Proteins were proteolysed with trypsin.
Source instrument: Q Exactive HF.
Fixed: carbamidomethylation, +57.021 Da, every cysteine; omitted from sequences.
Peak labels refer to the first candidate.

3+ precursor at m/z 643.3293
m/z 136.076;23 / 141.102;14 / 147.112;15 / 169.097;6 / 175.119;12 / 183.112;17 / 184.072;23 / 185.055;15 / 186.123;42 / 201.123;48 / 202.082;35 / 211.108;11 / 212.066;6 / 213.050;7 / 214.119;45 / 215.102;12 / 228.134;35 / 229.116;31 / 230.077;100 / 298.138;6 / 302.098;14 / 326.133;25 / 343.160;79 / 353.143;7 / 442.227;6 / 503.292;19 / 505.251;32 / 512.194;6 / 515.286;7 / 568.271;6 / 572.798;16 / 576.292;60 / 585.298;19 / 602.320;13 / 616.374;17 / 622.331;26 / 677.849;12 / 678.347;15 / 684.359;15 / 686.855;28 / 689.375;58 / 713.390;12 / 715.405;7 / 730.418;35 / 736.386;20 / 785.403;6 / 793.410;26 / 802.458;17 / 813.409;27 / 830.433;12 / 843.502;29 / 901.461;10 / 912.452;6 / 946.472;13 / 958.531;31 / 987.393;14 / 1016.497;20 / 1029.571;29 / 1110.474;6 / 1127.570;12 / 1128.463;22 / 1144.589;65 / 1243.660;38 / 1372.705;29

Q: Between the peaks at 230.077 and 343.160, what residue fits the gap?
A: The spacing comes out at 113.083. That corresponds to leucine or isoleucine (L/I), residue mass 113.084.

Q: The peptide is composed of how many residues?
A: The peptide is 17 residues long.

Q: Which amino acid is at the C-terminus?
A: Residue: lysine (K).

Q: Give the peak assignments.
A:
  147.112 y1 +K
  503.292 y4 +NNK
  616.374 y5 +L
  730.418 y6 +N
  843.502 y7 +L
  958.531 y8 +D
  1029.571 y9 +A
  515.286 y9 2+
  1144.589 y10 +D
  572.798 y10 2+
  1243.660 y11 +V
  622.331 y11 2+
  1372.705 y12 +E
  686.855 y12 2+
  736.386 y13 2+ +V
  793.410 y14 2+ +N
  230.077 b2 +ND
  343.160 b3 +I
  713.390 y6-NH3
  1127.570 y10-NH3
  677.849 y12-H2O 2+
  678.347 y12-NH3 2+
  212.066 b2-H2O
  213.050 b2-NH3
  326.133 b3-NH3
  202.082 a2
  186.123 internal NV-CO
  201.123 internal DI-CO
  214.119 internal NV
  215.102 internal VD
  228.134 internal IN
  229.116 internal DI
  302.098 internal DAD
  442.227 internal DINV

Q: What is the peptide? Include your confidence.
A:
#1 NDINVEVDADLNLNNKK | confident